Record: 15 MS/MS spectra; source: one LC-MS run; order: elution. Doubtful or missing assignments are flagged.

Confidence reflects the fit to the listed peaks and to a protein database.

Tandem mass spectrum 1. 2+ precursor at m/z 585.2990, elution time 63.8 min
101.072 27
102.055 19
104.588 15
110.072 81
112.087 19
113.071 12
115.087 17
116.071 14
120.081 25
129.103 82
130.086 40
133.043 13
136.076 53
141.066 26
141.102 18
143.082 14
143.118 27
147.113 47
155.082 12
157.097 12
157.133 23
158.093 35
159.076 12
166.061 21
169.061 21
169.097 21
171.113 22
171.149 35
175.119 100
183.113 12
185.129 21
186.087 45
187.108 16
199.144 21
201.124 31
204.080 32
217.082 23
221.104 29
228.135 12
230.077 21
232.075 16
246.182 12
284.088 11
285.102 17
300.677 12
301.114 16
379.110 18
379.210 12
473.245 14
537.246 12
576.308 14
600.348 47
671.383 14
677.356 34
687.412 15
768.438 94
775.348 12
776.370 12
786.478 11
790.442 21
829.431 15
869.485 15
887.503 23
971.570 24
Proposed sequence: ANDTPAPAGSLR
Assignment confidence: 99%
Formula: C48H80N16O18
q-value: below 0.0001
Protein match: UPF0125 protein BB2629 (BB2629, A0A0H3LTA1)
Position in protein: 2-13
Peak identities: R-NH3 immonium (112.087), a2 (158.093), b2-NH3 (169.061), y1 (175.119), b2 (186.087), b3-NH3 (284.088), y6^2 (300.677), b3 (301.114), y6 (600.348), y7 (671.383), y8 (768.438), y9 (869.485)
Further peaks fit a co-eluting peptide: C[+57.0215]AM[+15.9949]ITGSSGLR (2+, m/z 584.78): b2 (232.075), b3 (379.110), y6 (576.308), y7 (677.356), y8 (790.442)

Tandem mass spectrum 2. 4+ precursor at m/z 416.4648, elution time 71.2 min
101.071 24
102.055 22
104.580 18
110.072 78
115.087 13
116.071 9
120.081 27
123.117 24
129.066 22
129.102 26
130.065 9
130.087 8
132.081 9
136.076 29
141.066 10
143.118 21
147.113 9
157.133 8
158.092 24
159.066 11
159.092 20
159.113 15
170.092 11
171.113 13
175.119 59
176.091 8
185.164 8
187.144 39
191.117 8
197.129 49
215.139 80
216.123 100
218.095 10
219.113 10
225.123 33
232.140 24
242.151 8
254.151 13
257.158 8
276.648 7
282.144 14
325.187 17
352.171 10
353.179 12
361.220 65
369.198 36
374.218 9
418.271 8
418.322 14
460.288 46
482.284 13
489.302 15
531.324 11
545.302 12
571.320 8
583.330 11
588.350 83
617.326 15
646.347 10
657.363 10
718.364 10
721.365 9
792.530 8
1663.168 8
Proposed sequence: [-17.0265]-QYHKPDGGTLTLHGR
Assignment confidence: 90%
Formula: C73H111N23O22
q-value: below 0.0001
Protein match: Malate synthase G (glcB, Q7WR61)
Position in protein: 319-333
Peak identities: Q immonium (101.071), H immonium (110.072), Y immonium (136.076), y1-NH3 (158.092), y1 (175.119), y2 (232.140), y3-NH3 (352.171), y3 (369.198), y4 (482.284), y5 (583.330)

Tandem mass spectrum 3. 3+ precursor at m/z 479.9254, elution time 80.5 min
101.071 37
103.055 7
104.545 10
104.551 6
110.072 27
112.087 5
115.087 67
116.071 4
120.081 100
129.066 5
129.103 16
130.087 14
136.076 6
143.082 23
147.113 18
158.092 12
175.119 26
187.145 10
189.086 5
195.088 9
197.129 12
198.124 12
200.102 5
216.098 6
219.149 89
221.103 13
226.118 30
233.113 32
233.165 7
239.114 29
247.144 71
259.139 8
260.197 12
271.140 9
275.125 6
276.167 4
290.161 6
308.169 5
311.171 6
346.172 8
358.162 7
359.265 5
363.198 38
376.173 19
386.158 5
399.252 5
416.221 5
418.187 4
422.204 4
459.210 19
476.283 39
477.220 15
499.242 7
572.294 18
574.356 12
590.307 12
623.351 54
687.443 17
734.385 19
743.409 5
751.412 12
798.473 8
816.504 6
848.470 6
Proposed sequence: THHTLPQFISTR
Assignment confidence: 99%
Formula: C64H100N20O18
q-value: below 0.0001
Protein match: Aconitate hydratase B (acnB, A0A0H3LKS2)
Position in protein: 459-470
Peak identities: Q immonium (101.071), H immonium (110.072), R-NH3 immonium (112.087), F immonium (120.081), y1-NH3 (158.092), y1 (175.119), internal ST (189.086), internal PQ-CO (198.124), b2-H2O (221.103), internal PQ (226.118), b2 (239.114), y2-NH3 (259.139), internal HH (275.125), y2 (276.167), y3-NH3 (346.172), b3-H2O (358.162), y3 (363.198), b3 (376.173), y7-NH3^2 (416.221), b4-H2O (459.210), y4 (476.283), b4 (477.220), b5-H2O (572.294), b5 (590.307), y5 (623.351), y6-NH3 (734.385), y6 (751.412), y7 (848.470)
Further peaks fit a co-eluting peptide: AAQINTVLK (2+, m/z 479.29): b2 (143.082), y1 (147.113), y2 (260.197), b3 (271.140), y3 (359.265), y5 (574.356), y6 (687.443)

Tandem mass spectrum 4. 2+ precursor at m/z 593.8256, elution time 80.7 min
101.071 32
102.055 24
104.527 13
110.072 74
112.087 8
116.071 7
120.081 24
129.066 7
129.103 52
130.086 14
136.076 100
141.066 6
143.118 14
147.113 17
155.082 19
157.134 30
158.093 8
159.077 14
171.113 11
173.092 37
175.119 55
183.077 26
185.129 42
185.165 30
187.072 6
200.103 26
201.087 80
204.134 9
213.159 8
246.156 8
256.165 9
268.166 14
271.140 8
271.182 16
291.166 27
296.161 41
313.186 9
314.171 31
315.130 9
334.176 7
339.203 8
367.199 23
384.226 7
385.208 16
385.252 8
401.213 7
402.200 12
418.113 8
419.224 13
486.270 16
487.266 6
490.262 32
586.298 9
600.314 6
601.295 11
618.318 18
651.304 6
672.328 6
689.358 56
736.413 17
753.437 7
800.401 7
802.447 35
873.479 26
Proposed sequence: EALALAQAQSGK
Assignment confidence: 99%
Formula: C50H87N15O18
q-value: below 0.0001
Protein match: Protein HemX (L490_1890, A0ABR4RE87)
Position in protein: 109-120
Peak identities: Q immonium (101.071), a1 (102.055), y1-H2O (129.103), y1-NH3 (130.086), y1 (147.113), internal AL-CO (157.134), a2 (173.092), b2-H2O (183.077), internal AL (185.129), internal AQ (200.103), b2 (201.087), y2 (204.134), internal ALA (256.165), internal AQA (271.140), y3 (291.166), b3-H2O (296.161), internal LAQ (313.186), b3 (314.171), b4-H2O (367.199), internal ALAQ (384.226), b4 (385.208), y4-H2O (401.213), y4-NH3 (402.200), y4 (419.224), y5 (490.262), y6-H2O (600.314), y6-NH3 (601.295), y6 (618.318), y7-NH3 (672.328), y7 (689.358), y8 (802.447), y9 (873.479)

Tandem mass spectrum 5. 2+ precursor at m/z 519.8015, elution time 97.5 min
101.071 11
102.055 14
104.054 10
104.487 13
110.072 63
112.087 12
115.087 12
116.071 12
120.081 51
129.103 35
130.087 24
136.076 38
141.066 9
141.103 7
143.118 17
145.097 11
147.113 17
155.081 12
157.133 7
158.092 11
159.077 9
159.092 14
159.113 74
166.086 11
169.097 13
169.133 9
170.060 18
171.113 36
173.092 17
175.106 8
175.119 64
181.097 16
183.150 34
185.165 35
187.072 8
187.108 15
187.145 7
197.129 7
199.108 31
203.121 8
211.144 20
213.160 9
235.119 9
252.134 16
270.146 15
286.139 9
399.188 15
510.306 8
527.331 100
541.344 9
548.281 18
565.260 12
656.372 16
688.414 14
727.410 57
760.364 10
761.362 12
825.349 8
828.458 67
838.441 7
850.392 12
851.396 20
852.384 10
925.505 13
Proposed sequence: LPTAEPALAR
Assignment confidence: 99%
Formula: C46H79N13O14
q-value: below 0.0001
Protein match: D-amino acid dehydrogenase (dadA, Q7WI07)
Position in protein: 172-181
Peak identities: E immonium (102.055), R-NH3 immonium (112.087), y1-NH3 (158.092), y1 (175.119), a2 (183.150), b2 (211.144), internal PTA-H2O (252.134), internal PTA (270.146), internal PTAE (399.188), y5-NH3 (510.306), y5 (527.331), y6 (656.372), y7 (727.410), y8 (828.458), y9 (925.505)

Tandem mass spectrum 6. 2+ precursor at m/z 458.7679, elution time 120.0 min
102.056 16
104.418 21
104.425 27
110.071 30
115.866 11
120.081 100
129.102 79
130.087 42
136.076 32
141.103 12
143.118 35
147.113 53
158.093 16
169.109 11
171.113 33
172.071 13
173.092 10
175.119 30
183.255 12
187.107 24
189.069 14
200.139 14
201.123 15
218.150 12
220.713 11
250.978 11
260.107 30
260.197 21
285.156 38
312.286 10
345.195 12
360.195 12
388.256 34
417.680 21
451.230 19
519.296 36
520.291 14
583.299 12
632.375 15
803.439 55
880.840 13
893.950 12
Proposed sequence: LGNLMGAIK
Assignment confidence: 99%
Formula: C40H73N11O11S
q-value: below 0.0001
Protein match: Carbohydrate kinase, PfkB family (L490_4209, A0ABR4RJV4)
Position in protein: 280-288
Peak identities: y1-H2O (129.102), y1-NH3 (130.087), a2 (143.118), y1 (147.113), b2 (171.113), internal MGA (260.107), y2 (260.197), b3 (285.156), y4 (388.256), y5 (519.296), y6 (632.375), y8 (803.439)

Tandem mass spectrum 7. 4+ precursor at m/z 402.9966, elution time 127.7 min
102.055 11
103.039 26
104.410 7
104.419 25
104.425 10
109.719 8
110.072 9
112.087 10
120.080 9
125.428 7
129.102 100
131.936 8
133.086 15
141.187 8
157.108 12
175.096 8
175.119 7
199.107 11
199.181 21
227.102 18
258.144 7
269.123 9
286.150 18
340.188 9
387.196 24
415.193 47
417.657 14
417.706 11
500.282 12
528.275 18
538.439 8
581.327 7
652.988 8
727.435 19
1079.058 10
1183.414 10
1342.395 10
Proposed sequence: REELLIKPELLQK
Assignment confidence: 90%
Formula: C73H129N19O21
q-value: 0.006
Protein match: Transcription termination factor Rho (rho, A0ABR4RBF0)
Position in protein: 367-379
Peak identities: E immonium (102.055), R-NH3 immonium (112.087), y1-H2O (129.102), y2-NH3 (258.144), b2-NH3 (269.123), b2 (286.150), internal PEL (340.188), a3 (387.196), b3 (415.193), a4 (500.282), b4 (528.275), internal PELLQ (581.327), y6 (727.435)

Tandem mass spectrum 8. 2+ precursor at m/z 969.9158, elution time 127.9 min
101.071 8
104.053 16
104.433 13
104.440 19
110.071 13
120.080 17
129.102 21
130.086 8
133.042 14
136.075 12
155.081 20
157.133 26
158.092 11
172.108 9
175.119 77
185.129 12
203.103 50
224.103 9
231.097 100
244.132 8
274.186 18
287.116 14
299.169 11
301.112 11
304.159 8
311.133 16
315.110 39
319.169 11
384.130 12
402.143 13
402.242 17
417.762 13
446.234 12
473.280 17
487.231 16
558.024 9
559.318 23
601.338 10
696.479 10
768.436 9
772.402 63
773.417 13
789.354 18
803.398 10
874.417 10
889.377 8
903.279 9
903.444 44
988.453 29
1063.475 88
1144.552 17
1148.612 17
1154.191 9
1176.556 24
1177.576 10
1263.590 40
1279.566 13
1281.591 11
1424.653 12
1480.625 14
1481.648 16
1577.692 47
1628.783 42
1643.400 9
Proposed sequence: TEMPGC[+57.0215]SLC[+57.0215]MGNQAQVR
Assignment confidence: 99%
Formula: C75H127N25O27S4
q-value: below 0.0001
Protein match: Aconitate hydratase B (acnB, A0A0H3LKS2)
Position in protein: 766-782
Peak identities: Q immonium (101.071), M immonium (104.053), C(cam) immonium (133.042), internal PG (155.081), y1-NH3 (158.092), y1 (175.119), a2 (203.103), b2 (231.097), y2 (274.186), internal AQV (299.169), internal PGC[+57.0215] (315.110), internal PGC[+57.0215]S (402.143), y3 (402.242), y4 (473.280), y5 (601.338), y7 (772.402), y14^2 (789.354), y8 (903.444), y9 (1063.475), y10 (1176.556), y11 (1263.590), y13 (1480.625), y14 (1577.692)

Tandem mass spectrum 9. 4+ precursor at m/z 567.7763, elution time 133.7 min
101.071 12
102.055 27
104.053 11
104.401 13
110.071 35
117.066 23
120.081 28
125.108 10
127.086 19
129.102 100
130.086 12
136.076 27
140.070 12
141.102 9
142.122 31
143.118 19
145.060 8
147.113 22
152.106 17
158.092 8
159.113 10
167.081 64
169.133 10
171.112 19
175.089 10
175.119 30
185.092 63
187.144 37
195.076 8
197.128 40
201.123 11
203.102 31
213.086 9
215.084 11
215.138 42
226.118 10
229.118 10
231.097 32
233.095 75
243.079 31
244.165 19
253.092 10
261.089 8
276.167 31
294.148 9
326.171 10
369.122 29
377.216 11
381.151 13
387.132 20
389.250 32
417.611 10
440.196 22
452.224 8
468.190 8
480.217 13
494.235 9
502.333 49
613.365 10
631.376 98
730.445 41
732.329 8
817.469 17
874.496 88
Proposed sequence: LTELGADHVIDYKQEDFM[+15.9949]K
Assignment confidence: 60%
Peak identities: Q immonium (101.071), E immonium (102.055), M immonium (104.053), H immonium (110.071), F immonium (120.081), y1-H2O (129.102), y1-NH3 (130.086), Y immonium (136.076), y1 (147.113), a2 (187.144), b2-H2O (197.128), b2 (215.138), y2 (294.148), b3-H2O (326.171), y3-CH4SO (377.216)
Further peaks fit a co-eluting peptide: EMGSVELLTR (2+, m/z 567.79): y1 (175.119), b2 (261.089), y2 (276.167), y3 (389.250), y4 (502.333), y5 (631.376), y6 (730.445), y8 (874.496)

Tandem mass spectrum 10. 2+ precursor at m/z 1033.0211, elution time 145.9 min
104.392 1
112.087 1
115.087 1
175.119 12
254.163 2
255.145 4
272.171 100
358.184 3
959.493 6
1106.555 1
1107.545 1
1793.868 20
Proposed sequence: SNRPIYLDYSATTPVDPR
Assignment confidence: 60%
Peak identities: R-NH3 immonium (112.087), y1 (175.119), y2-H2O (254.163), y2-NH3 (255.145), y2 (272.171), b3 (358.184), b8 (959.493), y10 (1106.555), b16 (1793.868)

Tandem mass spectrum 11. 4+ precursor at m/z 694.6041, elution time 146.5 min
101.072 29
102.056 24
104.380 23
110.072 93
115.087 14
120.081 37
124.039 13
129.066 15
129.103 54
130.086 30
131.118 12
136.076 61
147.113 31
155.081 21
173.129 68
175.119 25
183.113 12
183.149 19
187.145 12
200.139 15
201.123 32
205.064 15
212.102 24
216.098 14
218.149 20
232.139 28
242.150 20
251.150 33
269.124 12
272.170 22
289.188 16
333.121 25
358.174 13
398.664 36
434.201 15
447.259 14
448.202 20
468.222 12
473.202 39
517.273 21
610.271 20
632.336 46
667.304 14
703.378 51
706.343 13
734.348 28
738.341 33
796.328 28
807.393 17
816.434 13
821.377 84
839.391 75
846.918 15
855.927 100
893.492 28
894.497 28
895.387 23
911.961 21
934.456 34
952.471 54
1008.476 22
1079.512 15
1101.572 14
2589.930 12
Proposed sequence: LHEETGATLIPPYDHADVIAGQGTAAK
Assignment confidence: 99%
Formula: C122H191N33O41
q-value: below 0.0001
Protein match: Serine/threonine dehydratase (L490_3823, A0ABR4RAH2)
Position in protein: 138-164
Peak identities: Q immonium (101.072), E immonium (102.056), H immonium (110.072), internal GA (129.066), y1-H2O (129.103), y1-NH3 (130.086), Y immonium (136.076), y1 (147.113), y2-H2O (200.139), y2-NH3 (201.123), y2 (218.149), internal IAG (242.150), b2 (251.150), y3 (289.188), internal PPY (358.174), y5 (447.259), internal PPYD (473.202), y7 (632.336), b6 (667.304), y8 (703.378), b7 (738.341), y16^2 (807.393), b8-H2O (821.377), b8 (839.391), y17-H2O^2 (846.918), y17^2 (855.927), b9-H2O (934.456), b9 (952.471)

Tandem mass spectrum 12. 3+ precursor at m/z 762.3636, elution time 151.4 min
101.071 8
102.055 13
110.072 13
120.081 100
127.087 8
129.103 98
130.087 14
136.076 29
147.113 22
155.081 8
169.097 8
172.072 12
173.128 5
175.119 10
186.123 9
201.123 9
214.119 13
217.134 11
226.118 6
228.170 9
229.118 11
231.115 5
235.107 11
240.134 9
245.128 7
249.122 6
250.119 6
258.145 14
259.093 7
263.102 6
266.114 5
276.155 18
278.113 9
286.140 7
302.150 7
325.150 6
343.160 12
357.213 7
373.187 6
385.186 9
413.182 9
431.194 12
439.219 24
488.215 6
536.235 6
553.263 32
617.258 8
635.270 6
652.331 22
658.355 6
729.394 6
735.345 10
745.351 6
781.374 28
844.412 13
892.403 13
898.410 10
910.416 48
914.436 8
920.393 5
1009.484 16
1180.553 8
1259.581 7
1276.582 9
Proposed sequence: VKEGPFADFNGNVEEVNYEK
Assignment confidence: 99%
Formula: C102H149N25O35
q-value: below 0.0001
Protein match: Transcription termination/antitermination protein NusG (nusG, A0ABR4RGF2)
Position in protein: 132-151
Peak identities: E immonium (102.055), F immonium (120.081), internal GP-CO (127.087), y1-H2O (129.103), y1-NH3 (130.087), Y immonium (136.076), y1 (147.113), internal GP (155.081), internal NG (172.072), internal NV-CO (186.123), internal VE-CO (201.123), internal NV (214.119), internal PF-CO (217.134), b2 (228.170), internal VE (229.118), internal DF-CO (235.107), internal PF (245.128), internal NY-CO (250.119), y2-H2O (258.145), internal EE (259.093), internal DF (263.102), y2 (276.155), internal NY (278.113), internal GPF (302.150), internal NVE-H2O (325.150), internal NVE (343.160), b3 (357.213), internal GPFA (373.187), internal NGNV (385.186), internal EGPF (431.194), y3 (439.219), y4-NH3 (536.235), y4 (553.263), y5 (652.331), b6 (658.355), b7 (729.394), y6 (781.374), y7-H2O (892.403), y7 (910.416), y8 (1009.484), y10 (1180.553)

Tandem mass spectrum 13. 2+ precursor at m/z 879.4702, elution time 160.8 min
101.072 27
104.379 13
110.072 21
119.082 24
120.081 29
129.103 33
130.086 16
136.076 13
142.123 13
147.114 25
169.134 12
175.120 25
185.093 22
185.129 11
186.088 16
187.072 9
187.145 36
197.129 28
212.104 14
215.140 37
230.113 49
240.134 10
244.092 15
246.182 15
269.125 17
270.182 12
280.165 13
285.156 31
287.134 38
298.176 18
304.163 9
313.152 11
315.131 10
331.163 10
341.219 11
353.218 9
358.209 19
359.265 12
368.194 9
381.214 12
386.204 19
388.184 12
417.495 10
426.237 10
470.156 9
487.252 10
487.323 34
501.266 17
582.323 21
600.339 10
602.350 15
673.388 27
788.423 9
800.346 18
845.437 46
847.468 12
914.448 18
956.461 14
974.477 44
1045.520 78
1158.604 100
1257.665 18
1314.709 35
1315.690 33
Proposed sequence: LTTQGVLAEGDADQLVK
Assignment confidence: 99%
Formula: C75H128N20O28
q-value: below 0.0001
Protein match: 2-oxoglutarate dehydrogenase E1 component (odhA, A0A0H3LU49)
Position in protein: 499-515
Peak identities: Q immonium (101.072), y1-H2O (129.103), y1-NH3 (130.086), y1 (147.114), internal LA (185.129), internal QG (186.088), internal EG (187.072), a2 (187.145), b2-H2O (197.129), internal TQ-H2O (212.104), b2 (215.140), internal TQ (230.113), internal DQ (244.092), y2 (246.182), internal TQG-H2O (269.125), internal GVL (270.182), internal QGV (285.156), internal TQG (287.134), b3-H2O (298.176), internal TTQ-H2O (313.152), internal ADQ (315.131), internal TTQ (331.163), internal QLV (341.219), y3 (359.265), internal TQGV (386.204), internal TTQG (388.184), b4-H2O (426.237), y4 (487.323), b5 (501.266), b6-H2O (582.323), b6 (600.339), y5 (602.350), y6 (673.388), y7 (788.423), y8 (845.437), y9-H2O (956.461), y9 (974.477), y10 (1045.520), y11 (1158.604), y12 (1257.665), y13 (1314.709)

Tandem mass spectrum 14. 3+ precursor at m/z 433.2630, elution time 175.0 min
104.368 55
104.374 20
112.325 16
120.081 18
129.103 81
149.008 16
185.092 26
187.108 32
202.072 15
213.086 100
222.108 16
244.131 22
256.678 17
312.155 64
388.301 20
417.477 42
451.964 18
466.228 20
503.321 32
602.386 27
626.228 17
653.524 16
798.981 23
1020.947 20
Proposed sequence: VPDVATLVDKLK
Assignment confidence: 90%
Formula: C59H104N14O18
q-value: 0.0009
Peak identities: y1-H2O (129.103), b3 (312.155), y4 (503.321), y5 (602.386)

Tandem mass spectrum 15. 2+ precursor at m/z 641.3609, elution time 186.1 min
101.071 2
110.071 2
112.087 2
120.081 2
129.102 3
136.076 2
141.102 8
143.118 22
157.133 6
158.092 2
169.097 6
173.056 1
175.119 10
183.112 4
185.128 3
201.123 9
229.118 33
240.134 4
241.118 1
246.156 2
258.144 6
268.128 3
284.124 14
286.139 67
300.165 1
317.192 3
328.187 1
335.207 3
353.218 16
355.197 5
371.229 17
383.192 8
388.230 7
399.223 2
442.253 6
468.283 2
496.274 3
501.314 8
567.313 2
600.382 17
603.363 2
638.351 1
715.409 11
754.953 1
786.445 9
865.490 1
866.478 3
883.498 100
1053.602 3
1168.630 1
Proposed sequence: LDGIPADVLAAAR
Assignment confidence: 99%
Formula: C56H96N16O18
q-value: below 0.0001
Protein match: oligopeptidase A (L490_2331, A0ABR4RG06)
Position in protein: 189-201
Peak identities: R-NH3 immonium (112.087), internal PA-CO (141.102), internal LA-CO (157.133), y1-NH3 (158.092), internal PA (169.097), internal DG (173.056), y1 (175.119), internal LA (185.128), a2 (201.123), b2 (229.118), y2 (246.156), a3 (258.144), b3-H2O (268.128), internal PAD (284.124), b3 (286.139), y3-NH3 (300.165), y3 (317.192), internal DVL (328.187), a4 (371.229), internal DGIP (383.192), y4 (388.230), b4 (399.223), y9^2 (442.253), a5 (468.283), b5 (496.274), y5 (501.314), b6 (567.313), y6 (600.382), y7 (715.409), y8 (786.445), y9-H2O (865.490), y9-NH3 (866.478), y9 (883.498), y11 (1053.602), y12 (1168.630)

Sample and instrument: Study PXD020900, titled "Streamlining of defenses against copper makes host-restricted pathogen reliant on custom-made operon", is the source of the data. The sample was prepared from Bordetella bronchiseptica. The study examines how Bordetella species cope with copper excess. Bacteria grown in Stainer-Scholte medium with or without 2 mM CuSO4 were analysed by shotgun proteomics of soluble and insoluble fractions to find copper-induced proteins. Proteolytic enzyme: trypsin. Data were collected on Q Exactive.